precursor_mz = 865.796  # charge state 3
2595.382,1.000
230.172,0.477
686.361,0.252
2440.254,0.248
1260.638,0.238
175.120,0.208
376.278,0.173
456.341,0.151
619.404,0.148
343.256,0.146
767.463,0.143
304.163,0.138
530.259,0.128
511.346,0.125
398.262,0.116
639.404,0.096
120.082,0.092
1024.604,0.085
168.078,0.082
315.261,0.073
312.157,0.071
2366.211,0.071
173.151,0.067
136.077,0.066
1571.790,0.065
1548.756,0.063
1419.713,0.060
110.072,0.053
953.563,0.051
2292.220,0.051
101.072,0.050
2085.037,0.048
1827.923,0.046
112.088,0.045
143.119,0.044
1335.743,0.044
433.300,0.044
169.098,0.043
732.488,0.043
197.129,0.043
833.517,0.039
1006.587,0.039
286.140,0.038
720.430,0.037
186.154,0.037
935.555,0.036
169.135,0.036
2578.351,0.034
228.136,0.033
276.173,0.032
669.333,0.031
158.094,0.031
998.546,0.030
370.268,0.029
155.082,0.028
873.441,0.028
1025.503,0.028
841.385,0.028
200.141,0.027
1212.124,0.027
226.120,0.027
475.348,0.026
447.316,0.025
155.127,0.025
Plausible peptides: {"(tmt)-PALQQVSAPVDFAALGDRPEER": 0.99}
Elemental formula: C111[13C]4H184N31[15N]O36
Calculated monoisotopic mass: 2594.3656 Da
Protein match: Dihydrolipoyllysine-residue succinyltransferase component of 2-oxoglutarate dehydrogenase complex (sucB, P52993)
Protein positions: 168-189
Observed mass: 2594.366 Da
Stretches of unproven order: P1-A2, V6-S7, P9-D11, F12-D17, P19-E20
Peak annotations: 175.12 y1+; 304.16 y2+; 530.26 y4+; 686.36 y5+; 1260.64 y11+; 1571.79 y14+; 2085.04 y19+; 398.26 b2+; 511.35 b3+; 639.40 b4+; 767.46 b5+; 953.56 b7+; 1024.60 b8+; 1335.74 b11+; 2292.22 b20+; 158.09 y1-NH3+; 669.33 y5-NH3+; 841.39 y7-NH3+; 1025.50 y9-NH3+; 935.56 b7-H2O+; 1006.59 b8-H2O+; 370.27 a2+; 2595.38 precursor+; 286.14 internal LGD; 312.16 internal PVD; 101.07 imm. Q; 112.09 imm. R-NH3; 120.08 imm. F; 230.17 intact tag

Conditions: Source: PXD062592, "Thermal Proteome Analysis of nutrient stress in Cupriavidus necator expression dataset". The sample is from Cupriavidus necator H16. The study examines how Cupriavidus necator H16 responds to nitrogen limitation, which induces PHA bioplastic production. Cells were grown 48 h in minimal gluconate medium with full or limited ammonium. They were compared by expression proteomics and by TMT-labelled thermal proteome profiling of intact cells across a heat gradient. The sample: strain: H16; material: cells. Proteins were subjected to digestion with trypsin. Tandem mass spectra were obtained on Q Exactive. The peak lists were processed by MaxQuant, which moves fragments of known charge to their 1+ m/z.